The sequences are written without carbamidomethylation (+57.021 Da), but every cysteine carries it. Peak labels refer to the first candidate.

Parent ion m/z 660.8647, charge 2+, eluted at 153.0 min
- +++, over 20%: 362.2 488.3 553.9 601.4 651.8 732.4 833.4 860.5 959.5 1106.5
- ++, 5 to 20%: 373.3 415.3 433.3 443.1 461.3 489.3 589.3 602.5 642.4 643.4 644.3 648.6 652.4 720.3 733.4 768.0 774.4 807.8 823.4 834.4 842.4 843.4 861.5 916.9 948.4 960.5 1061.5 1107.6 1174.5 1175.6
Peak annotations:
* 373.3 = y3
* 488.3 = y4
* 601.4 = y5
* 732.4 = y6
* 860.5 = y7
* 959.5 = y8
* 1106.5 = y9
* 553.9 = y9^2
* 362.2 = b3
* 461.3 = b4
* 589.3 = b5
* 720.3 = b6
* 833.4 = b7
* 948.4 = b8
* 1061.5 = b9
* 1174.5 = b10
* 842.4 = y7-H2O
* 843.4 = y7-NH3
* 443.1 = b4-H2O
* 433.3 = a4
* 651.8 = p-H2O^2
* 489.3 = y4 isotope
* 602.5 = y5 isotope
* 733.4 = y6 isotope
* 834.4 = b7 isotope
* 861.5 = y7 isotope
* 960.5 = y8 isotope
* 1107.6 = y9 isotope
* 1175.6 = b10 isotope
Potential peptides: {"VDFVQMLDILK": "99%"}
Mods: none; Elemental formula: C61H101N13O17S; Precursor error: -0.8 ppm; Bond coverage: 9 of 10; Neutral mass: 1319.715 Da

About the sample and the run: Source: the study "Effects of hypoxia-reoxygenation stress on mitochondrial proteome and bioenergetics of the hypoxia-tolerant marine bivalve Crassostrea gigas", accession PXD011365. The origin of the sample is Magallana gigas. The sample: material: gill mitochondria; extract: phosphoprotein-enriched mitochondrial proteins. Digestion: trypsin. The fragmentation method was CID. Fragments were measured at unit resolution, so match them within 0.5 m/z.